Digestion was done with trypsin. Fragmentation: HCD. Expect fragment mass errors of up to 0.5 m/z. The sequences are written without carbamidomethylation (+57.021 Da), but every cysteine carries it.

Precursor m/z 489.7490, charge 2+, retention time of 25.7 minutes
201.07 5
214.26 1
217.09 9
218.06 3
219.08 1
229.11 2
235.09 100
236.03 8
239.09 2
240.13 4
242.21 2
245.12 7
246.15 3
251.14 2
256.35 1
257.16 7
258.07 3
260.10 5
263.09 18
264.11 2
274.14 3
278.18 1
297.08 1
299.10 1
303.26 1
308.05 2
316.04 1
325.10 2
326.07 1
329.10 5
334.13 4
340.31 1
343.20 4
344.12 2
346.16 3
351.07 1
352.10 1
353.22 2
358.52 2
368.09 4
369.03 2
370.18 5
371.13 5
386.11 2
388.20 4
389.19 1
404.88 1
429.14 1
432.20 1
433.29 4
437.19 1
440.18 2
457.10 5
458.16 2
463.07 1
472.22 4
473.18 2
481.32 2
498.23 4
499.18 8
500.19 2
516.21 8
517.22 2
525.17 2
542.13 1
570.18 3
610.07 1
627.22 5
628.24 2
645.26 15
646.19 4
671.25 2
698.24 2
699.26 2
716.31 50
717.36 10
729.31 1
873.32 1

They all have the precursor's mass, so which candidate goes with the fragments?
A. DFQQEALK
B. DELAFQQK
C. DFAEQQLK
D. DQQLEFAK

Selected: C, DFAEQQLK. Counting the matched b and y ions gives 5 for A, 5 for B, 10 for C and 3 for D.

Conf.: 99%
Annotation: 260.10 = y_2 | 388.20 = y_3 | 516.21 = y_4 | 645.26 = y_5 | 716.31 = y_6 | 263.09 = b_2 | 334.13 = b_3 | 370.18 = y_3-H2O | 371.13 = y_3-NH3 | 498.23 = y_4-H2O | 499.18 = y_4-NH3 | 627.22 = y_5-H2O | 245.12 = b_2-H2O | 235.09 = a_2 | 389.19 = y_3 M+1 | 500.19 = y_4-NH3 M+1 | 517.22 = y_4 M+1 | 646.19 = y_5 M+1 | 717.36 = y_6 M+1